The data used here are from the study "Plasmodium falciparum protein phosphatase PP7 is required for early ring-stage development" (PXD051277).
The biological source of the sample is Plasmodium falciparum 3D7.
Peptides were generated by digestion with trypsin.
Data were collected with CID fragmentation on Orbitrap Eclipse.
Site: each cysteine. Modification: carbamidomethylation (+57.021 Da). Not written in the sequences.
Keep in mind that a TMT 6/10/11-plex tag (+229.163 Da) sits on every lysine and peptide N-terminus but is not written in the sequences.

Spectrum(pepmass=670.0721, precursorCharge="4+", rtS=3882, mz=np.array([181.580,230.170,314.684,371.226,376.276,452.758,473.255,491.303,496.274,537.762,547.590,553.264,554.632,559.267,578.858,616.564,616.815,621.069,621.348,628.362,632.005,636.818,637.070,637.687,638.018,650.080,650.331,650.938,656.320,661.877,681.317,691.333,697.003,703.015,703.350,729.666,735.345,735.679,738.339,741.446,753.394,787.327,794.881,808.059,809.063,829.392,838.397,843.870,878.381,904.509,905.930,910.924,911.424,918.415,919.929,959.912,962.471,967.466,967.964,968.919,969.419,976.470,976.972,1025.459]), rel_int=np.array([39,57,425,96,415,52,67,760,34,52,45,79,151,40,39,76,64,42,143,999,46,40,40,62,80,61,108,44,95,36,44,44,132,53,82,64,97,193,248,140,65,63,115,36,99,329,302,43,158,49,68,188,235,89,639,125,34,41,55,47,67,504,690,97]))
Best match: NENS[Phospho]FDRSEANISYIHDK
P(correct): 99%
Modified residues: phosphorylation on S4
Monoisotopic mass: 2676.2587 Da
Protein match: GYF domain-containing protein, putative (PF3D7_1312100, Q8IEK0)
Position in protein: 736-753
Organism: Plasmodium falciparum
Neutral mass: 2676.259 Da
Residues the ladder does not order: N1-E2, N3-D6, S8-N11
Fragment assignments: 230.170 is tag ion | 314.684 is y3++ | 371.226 is y4++ | 376.276 is y1 | 452.758 is y5++ | 473.255 is b2 | 491.303 is y2 | 496.274 is y6++ | 537.762 is b7-H3PO4++ | 554.632 is y12+++ | 628.362 is y3 | 656.320 is b4-H3PO4 | 681.317 is b10-H3PO4++ | 729.666 is b16+++ | 735.679 is y16+++ | 738.339 is b11-H3PO4++ | 741.446 is y4 | 753.394 is y11++ | 787.327 is b11++ | 794.881 is b12-H3PO4++ | 838.397 is b13-H3PO4++ | 843.870 is b12++ | 878.381 is b13-H2O++ | 904.509 is y5 | 918.415 is b6-H3PO4 | 919.929 is b14-H3PO4++ | 959.912 is b14-H2O++ | 968.919 is b14++ | 969.419 is b14++ isotope | 976.470 is b15-H3PO4++ | 976.972 is b15-H3PO4++ isotope | 1025.459 is b15++